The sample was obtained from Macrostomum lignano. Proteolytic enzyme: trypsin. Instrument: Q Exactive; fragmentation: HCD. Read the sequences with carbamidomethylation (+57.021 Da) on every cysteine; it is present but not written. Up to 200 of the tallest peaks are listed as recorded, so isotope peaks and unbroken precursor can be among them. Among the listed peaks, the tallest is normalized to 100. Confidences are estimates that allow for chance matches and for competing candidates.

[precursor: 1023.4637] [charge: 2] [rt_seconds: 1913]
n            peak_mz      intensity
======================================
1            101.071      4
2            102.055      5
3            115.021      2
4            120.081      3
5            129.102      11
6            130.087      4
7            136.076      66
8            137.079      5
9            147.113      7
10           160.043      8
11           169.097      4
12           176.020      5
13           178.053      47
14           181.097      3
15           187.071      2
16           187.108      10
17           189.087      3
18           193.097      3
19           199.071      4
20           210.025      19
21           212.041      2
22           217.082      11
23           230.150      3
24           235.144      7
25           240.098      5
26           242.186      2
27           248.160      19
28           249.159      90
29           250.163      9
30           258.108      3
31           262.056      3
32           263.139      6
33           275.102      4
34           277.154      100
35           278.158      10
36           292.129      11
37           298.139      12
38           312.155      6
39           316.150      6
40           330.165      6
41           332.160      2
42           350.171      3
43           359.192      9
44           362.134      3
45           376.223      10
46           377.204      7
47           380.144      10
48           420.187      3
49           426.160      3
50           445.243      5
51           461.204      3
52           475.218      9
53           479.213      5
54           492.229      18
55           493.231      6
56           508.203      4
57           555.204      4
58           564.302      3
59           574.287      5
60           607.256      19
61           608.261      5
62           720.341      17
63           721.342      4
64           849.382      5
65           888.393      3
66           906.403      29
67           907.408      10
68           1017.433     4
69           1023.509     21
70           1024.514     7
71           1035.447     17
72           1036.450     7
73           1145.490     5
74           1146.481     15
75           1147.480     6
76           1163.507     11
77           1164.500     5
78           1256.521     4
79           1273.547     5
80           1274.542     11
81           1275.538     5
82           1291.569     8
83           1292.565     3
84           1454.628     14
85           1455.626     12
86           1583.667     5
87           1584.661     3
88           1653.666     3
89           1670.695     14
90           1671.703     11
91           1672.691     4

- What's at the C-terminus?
  K, that is, lysine.

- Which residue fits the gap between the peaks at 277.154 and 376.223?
  The peaks are 99.069 apart, matching valine (V) with residue mass 99.068.

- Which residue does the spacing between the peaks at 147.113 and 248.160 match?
  Between the peaks lies a gap of 101.047, matching threonine (T), for which the residue mass is 101.048.

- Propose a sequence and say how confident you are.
  LYVSEYQQEGELDDETK (high, 99%)

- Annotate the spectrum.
  101.071: imm(Q), 102.055: imm(E), 129.102: y1-H2O, 130.087: y1-NH3, 136.076: imm(Y), 137.079: imm(Y) iso1, 147.113: y1, 169.097: internal-VS-H2O, 187.071: internal-EG, 187.108: internal-VS, 189.087: internal-SE-CO, 199.071: internal-SE-H2O, 217.082: internal-SE, 230.150: y2-H2O, 235.144: internal-YV-CO, 240.098: internal-QE-H2O, 248.160: y2, 249.159: a2, 250.163: a2 iso1, 258.108: internal-QE, 263.139: internal-YV, 277.154: b2, 278.158: b2 iso1, 292.129: internal-YQ, 298.139: internal-VSE-H2O, 316.150: internal-VSE, 332.160: internal-YVS-H2O, 350.171: internal-YVS, 359.192: y3-H2O, 362.134: internal-SEY-H2O, 376.223: b3, 377.204: y3, 380.144: internal-SEY, 420.187: internal-YQQ, 445.243: b4-H2O, 479.213: internal-YVSE, 492.229: y4, 493.231: y4 iso1, 508.203: internal-SEYQ, 574.287: b5-H2O, 607.256: y5, 608.261: y5 iso1, 720.341: y6, 721.342: y6 iso1, 849.382: y7, 888.393: y8-H2O, 906.403: y8, 907.408: y8 iso1, 1017.433: y9-H2O, 1035.447: y9, 1036.450: y9 iso1, 1145.490: y10-H2O, 1146.481: y10-NH3, 1147.480: y10-NH3 iso1, 1163.507: y10, 1164.500: y10 iso1, 1273.547: y11-H2O, 1274.542: y11-NH3, 1275.538: y11-NH3 iso1, 1291.569: y11, 1292.565: y11 iso1, 1454.628: y12, 1455.626: y12 iso1, 1583.667: y13, 1584.661: y13 iso1, 1653.666: y14-NH3, 1670.695: y14, 1671.703: y14 iso1

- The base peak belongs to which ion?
  m/z 277.154 corresponds to b2, i.e. the first 2 residues (LY), charge 1+.

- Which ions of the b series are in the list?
  b2 and b3.

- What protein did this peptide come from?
  RNA helicase (A0A1I8IM45), residues 409 to 425.